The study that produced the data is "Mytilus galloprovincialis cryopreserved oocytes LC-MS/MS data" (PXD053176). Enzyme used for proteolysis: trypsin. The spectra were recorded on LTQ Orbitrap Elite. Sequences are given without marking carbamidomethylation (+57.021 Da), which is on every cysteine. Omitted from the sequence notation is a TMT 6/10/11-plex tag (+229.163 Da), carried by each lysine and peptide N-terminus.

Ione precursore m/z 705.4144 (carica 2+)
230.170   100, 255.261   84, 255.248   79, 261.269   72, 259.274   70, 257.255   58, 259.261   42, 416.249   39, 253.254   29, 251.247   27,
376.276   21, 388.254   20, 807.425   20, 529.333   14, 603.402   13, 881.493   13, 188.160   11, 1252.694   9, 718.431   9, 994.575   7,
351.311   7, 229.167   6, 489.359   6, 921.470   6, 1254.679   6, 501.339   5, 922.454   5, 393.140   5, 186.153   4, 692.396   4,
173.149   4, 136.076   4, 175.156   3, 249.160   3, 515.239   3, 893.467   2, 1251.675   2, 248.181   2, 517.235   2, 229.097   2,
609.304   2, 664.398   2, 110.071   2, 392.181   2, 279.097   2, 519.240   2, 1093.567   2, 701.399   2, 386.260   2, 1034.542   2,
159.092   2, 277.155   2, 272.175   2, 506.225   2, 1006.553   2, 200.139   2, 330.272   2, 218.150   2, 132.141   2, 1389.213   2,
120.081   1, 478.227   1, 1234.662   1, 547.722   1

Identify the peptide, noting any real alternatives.
WIYDNIK
Posterior probability: 99%

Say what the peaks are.
136.076 = Y immonium; 159.092 = W immonium; 230.170 = cleaved tag; 376.276 = y1; 388.254 = a1; 392.181 = internal IYD; 393.140 = internal YDN; 416.249 = b1; 489.359 = y2; 501.339 = a2; 506.225 = internal IYDN; 529.333 = b2; 603.402 = y3; 664.398 = a3; 692.396 = b3; 701.399 = y4-NH3; 718.431 = y4; 807.425 = b4; 881.493 = y5; 893.467 = a5; 921.470 = b5; 994.575 = y6; 1006.553 = a6; 1034.542 = b6

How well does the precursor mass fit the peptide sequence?
The deviation from the calculated m/z of 705.4133 is +1.6 ppm.